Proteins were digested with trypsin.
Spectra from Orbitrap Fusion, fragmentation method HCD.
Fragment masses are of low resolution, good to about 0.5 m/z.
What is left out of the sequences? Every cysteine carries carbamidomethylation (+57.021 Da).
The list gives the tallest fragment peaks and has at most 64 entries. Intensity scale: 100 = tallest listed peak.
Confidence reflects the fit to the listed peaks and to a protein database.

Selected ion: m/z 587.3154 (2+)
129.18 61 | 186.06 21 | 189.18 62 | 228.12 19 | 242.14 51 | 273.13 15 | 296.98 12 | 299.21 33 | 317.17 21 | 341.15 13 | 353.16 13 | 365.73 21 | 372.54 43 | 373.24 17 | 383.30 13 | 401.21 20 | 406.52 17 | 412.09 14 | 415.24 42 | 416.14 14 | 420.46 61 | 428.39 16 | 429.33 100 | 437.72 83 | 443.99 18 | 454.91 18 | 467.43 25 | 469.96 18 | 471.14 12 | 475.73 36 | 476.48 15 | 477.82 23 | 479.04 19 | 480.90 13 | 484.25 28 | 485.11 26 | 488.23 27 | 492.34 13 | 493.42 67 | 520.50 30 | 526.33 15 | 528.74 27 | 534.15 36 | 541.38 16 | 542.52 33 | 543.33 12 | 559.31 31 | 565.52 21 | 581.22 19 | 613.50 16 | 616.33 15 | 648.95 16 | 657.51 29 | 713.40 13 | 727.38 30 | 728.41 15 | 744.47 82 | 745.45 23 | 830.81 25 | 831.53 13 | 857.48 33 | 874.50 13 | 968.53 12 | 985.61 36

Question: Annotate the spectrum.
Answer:
ion	m/z
y2 +VA	189.18
y3 +Q	317.17
b3 +SGK	273.13
b4 +Q	401.21
b5 +S	488.23
b6 +A	559.31
b7 +G	616.33
b8 +Q	744.47
b9 +L	857.48
b9++	429.33
b10 +Q	985.61
b10++	493.42
y3-H2O	299.21
b4-H2O	383.30
b8-NH3	727.38
b10-NH3	968.53
a4	373.24
y5-NH3 or b6-H2O	541.38
b8-NH3 M+1	728.41
b8 M+1	745.45

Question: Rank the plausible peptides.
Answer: SGKQSAGQLQVA
Match probability: 99%
Other contenders: none

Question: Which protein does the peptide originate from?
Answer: Cold-shock protein (cspE, A0A1S1P5F5), residues 58 to 69.

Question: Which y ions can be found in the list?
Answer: y2 and y3.